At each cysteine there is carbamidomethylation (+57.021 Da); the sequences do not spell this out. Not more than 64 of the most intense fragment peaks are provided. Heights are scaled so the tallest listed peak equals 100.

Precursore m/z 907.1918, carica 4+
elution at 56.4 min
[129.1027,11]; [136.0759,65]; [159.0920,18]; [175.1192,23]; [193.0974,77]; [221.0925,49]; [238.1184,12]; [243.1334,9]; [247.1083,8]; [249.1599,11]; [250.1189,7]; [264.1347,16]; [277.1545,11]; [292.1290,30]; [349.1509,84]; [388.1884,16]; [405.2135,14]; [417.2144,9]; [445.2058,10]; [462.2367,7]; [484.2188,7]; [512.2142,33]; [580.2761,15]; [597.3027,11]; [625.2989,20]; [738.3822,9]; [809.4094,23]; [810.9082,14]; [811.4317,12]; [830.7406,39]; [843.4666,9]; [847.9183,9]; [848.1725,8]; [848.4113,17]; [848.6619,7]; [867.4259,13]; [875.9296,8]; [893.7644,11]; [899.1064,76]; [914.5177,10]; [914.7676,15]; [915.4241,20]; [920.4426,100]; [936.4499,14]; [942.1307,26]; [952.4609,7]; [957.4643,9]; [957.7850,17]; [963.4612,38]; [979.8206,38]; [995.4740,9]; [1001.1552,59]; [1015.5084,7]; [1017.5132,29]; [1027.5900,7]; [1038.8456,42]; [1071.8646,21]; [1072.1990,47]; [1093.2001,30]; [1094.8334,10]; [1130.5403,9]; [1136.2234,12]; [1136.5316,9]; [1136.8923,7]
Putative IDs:
1. GYQYLLEPGDFRHWNEWGAFQPQM[Oxidation]QSLRR 0.30
2. GYQYLLEPGDFRHWNEW[Oxidation]GAFQPQMQSLRR 0.05
3. anything else 0.65
The site of the modification is ambiguous.
Measured neutral mass: 3624.738 Da
Fragment annotation (best match): 175.12 [y1] | 810.91 [y13^2+] | 830.74 [y19^3+] | 920.44 [y22^3+] | 963.46 [y23^3+] | 1001.16 [y24^3+] | 1038.85 [y25^3+] | 1093.20 [y26^3+] | 221.09 [b2] | 349.15 [b3] | 512.21 [b4] | 625.30 [b5] | 738.38 [b6] | 867.43 [b7] | 1136.53 [b10] | 193.10 [a2] | 484.22 [a4] | 597.30 [a5] | 243.13 [internal LE] | 249.16 [internal YL-CO] | 264.13 [internal YQ-CO] | 277.15 [internal YL] | 292.13 [internal YQ] | 405.21 [internal QYL] | 136.08 [imm. Y] | 159.09 [imm. W]

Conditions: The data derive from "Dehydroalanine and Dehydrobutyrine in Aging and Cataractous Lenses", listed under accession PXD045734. Source species: Homo sapiens. Sample details: material: lens fiber cells; extract: urea-insoluble fraction; lens region: outer nucleus. The enzyme used for digestion was trypsin. How were the spectra acquired? On Q Exactive, using HCD.